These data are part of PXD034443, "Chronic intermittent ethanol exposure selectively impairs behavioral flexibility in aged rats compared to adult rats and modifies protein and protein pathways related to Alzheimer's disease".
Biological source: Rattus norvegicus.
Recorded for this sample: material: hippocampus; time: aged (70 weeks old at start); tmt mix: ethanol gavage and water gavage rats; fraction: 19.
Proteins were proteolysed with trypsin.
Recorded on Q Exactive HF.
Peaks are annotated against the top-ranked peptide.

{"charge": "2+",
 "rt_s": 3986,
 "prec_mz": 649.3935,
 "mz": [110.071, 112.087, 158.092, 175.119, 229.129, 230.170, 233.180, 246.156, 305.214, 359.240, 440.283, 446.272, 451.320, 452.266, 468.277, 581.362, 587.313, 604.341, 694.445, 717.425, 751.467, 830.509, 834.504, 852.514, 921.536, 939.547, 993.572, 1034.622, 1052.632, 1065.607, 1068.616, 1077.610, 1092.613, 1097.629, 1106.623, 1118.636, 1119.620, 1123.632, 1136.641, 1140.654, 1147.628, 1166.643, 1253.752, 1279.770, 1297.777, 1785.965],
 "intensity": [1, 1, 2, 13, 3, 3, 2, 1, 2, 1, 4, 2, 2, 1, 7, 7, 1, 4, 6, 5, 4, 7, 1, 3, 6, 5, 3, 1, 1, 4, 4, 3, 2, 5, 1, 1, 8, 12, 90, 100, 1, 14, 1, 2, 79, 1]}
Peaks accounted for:
y1 +R: 175.119
y2 +A: 246.156
y3 +L: 359.240
y4 +S: 446.272
y6 +GT: 604.341
y7 +L: 717.425
y8 +L: 830.509
b1 +(tmtpro)-Y: 468.277
b2 +L: 581.362
b3 +L: 694.445
b4 +G: 751.467
b5 +T: 852.514
b6 +S: 939.547
b7 +L: 1052.632
y1-NH3: 158.092
y2-NH3: 229.129
y6-NH3: 587.313
b5-H2O: 834.504
b6-H2O: 921.536
b7-H2O: 1034.622
a1: 440.283
prec: 1297.777
Imm-R-NH3: 112.087
cleaved tag: 305.214
Shortlist:
* (tmtpro)-YLLGTSLAR (99%)
Molecular formula: C53[13C]7H101N13[15N]2O16
Calculated monoisotopic mass: 1296.7726 Da
Error: -0.1 ppm
Explained intensity: 39%
Cleavages seen: 8 of 8
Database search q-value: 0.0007
Protein match: Argininosuccinate synthase (Ass1, P09034)
Neutral mass: 1296.772 Da
Order taken from the database: none